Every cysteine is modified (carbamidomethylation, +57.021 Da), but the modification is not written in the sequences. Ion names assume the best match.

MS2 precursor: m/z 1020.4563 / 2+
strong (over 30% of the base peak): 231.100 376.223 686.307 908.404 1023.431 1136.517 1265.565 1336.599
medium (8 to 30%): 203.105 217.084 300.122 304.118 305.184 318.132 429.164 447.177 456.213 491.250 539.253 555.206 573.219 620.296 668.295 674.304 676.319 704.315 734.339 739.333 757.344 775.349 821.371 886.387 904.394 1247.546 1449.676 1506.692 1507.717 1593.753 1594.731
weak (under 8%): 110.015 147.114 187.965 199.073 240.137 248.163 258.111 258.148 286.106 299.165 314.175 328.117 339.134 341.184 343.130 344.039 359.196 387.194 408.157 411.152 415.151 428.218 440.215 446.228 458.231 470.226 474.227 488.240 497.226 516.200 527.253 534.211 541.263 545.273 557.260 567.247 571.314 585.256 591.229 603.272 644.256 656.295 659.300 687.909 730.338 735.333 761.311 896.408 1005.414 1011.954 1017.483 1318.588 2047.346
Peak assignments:
147.114 y1 +K
248.163 y2 +T
305.184 y3 +G
376.223 y4 +A
491.250 y5 +D
620.296 y6 +E
734.339 y7 +N
821.371 y8 +S
908.404 y9 +S
1023.431 y10 +D
1136.517 y11 +L
1265.565 y12 +E
1336.599 y13 +A
1449.676 y14 +L
1506.692 y15 +G
1593.753 y16 +S
231.100 b2 +TE
318.132 b3 +S
447.177 b4 +E
534.211 b5 +S
591.229 b6 +G
704.315 b7 +L
775.349 b8 +A
904.394 b9 +E
1017.483 b10 +L
359.196 y4-NH3
474.227 y5-NH3
603.272 y6-NH3
1005.414 y10-H2O
1247.546 y12-H2O
1318.588 y13-H2O
896.408 y18-H2O++
300.122 b3-H2O
429.164 b4-H2O
516.200 b5-H2O
573.219 b6-H2O
686.307 b7-H2O
757.344 b8-H2O
886.387 b9-H2O
203.105 a2
676.319 a7
1011.954 p-NH3++
199.073 ES-H2O internal
217.084 ES internal
240.137 SGL-H2O internal
258.148 SGL internal
286.106 SES-H2O internal
304.118 SES internal
314.175 LAE internal
387.194 ESGL internal
Call: TESESGLAELDSSNEDAGTK
Match probability: 0.99
Close rivals: nothing close
Modifications: none
Elemental formula: C80H130N22O40
Intensity explained: 82%
Protein match: Protein phosphatase 1B (PPM1B, O75688)
Residues: 454-473
Residues the ladder does not order: T1-E2

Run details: The sample material stems from Homo sapiens. Which fragmentation method? HCD.